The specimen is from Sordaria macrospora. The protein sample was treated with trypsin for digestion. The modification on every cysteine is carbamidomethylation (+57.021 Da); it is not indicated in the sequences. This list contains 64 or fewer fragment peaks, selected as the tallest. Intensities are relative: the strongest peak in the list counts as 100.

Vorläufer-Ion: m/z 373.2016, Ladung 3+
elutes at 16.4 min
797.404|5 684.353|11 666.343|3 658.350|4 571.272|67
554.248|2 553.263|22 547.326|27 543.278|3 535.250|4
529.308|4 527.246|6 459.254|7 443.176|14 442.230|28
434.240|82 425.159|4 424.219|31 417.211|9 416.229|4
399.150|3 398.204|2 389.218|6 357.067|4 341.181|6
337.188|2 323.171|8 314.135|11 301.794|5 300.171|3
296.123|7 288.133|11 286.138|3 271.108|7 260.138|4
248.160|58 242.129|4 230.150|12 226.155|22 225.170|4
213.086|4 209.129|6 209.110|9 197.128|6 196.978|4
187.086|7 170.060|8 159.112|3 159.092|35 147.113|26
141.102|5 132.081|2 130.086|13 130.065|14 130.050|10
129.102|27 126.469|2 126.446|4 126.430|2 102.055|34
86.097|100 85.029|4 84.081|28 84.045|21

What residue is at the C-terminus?
Residue: lysine (K).

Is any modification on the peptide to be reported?
The answer is no.

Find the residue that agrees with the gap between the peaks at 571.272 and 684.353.
Taking the difference yields 113.081, in agreement with leucine or isoleucine (L/I), residue mass 113.084.

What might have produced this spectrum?
KPDTEIWTK
Estimated confidence: firm
Other contenders: none in contention

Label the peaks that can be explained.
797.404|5[unassigned] 684.353|11[b6] 666.343|3[b6-H2O] 658.350|4[y5-H2O] 571.272|67[b5]
554.248|2[b5-NH3] 553.263|22[b5-H2O] 547.326|27[y4] 543.278|3[a5] 535.250|4[unassigned]
529.308|4[y4-H2O] 527.246|6[unassigned] 459.254|7[unassigned] 443.176|14[int(PDTE)] 442.230|28[b4]
434.240|82[y3] 425.159|4[unassigned] 424.219|31[b4-H2O] 417.211|9[y3-NH3] 416.229|4[y3-H2O]
399.150|3[unassigned] 398.204|2[unassigned] 389.218|6[unassigned] 357.067|4[unassigned] 341.181|6[b3]
337.188|2[unassigned] 323.171|8[b3-H2O] 314.135|11[int(PDT)] 301.794|5[unassigned] 300.171|3[int(IW)]
296.123|7[int(PDT-H2O)] 288.133|11[int(WT)] 286.138|3[b5++] 271.108|7[unassigned] 260.138|4[int(WT-CO)]
248.160|58[y2] 242.129|4[unassigned] 230.150|12[y2-H2O] 226.155|22[b2] 225.170|4[unassigned]
213.086|4[int(PD)] 209.129|6[b2-NH3] 209.110|9[y3-NH3++] 197.128|6[unassigned] 196.978|4[unassigned]
187.086|7[unassigned] 170.060|8[unassigned] 159.112|3[unassigned] 159.092|35[imm W] 147.113|26[y1]
141.102|5[unassigned] 132.081|2[unassigned] 130.086|13[y1-NH3] 130.065|14[unassigned] 130.050|10[unassigned]
129.102|27[y1-H2O] 126.469|2[unassigned] 126.446|4[unassigned] 126.430|2[unassigned] 102.055|34[imm E]
86.097|100[imm L/I] 85.029|4[unassigned] 84.081|28[imm K-NH3] 84.045|21[imm E-H2O]

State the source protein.
CENP-V/GFA domain-containing protein (SMACR_06573, A0A8S8ZSD7), residues 110 to 118.

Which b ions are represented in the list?
b2, b3, b4, b5 and b6.